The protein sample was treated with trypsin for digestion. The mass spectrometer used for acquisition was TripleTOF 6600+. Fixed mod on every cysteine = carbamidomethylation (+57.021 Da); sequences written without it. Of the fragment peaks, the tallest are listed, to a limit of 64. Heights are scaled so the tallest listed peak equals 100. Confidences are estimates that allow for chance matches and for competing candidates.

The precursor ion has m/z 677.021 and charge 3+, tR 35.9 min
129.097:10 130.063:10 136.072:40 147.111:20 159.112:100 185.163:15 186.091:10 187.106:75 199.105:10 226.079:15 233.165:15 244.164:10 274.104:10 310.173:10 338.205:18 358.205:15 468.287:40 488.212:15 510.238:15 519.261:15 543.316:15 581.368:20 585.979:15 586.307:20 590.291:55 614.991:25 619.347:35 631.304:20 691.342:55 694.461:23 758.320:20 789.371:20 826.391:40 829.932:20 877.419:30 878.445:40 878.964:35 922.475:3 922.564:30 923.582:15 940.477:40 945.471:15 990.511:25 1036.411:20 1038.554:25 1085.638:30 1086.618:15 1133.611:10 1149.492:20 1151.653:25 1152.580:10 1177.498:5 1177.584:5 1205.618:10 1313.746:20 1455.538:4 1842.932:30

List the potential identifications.
#1 SVSPESEDIYDLILAIHK [very strong, 99%]

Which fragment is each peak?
{"136.072": "Imm-Y", "147.111": "y1", "159.112": "a2", "187.106": "b2", "468.287": "y4", "543.316": "y9^2", "581.368": "y5", "694.461": "y6", "829.932": "y14^2", "878.445": "y15^2", "922.564": "y8", "1085.638": "y9", "1313.746": "y11", "1842.932": "y16"}

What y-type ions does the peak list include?
y1, y4, y5, y6, y8, y9, y11, y14, y15 and y16.

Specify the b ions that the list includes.
b2.

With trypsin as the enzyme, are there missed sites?
No.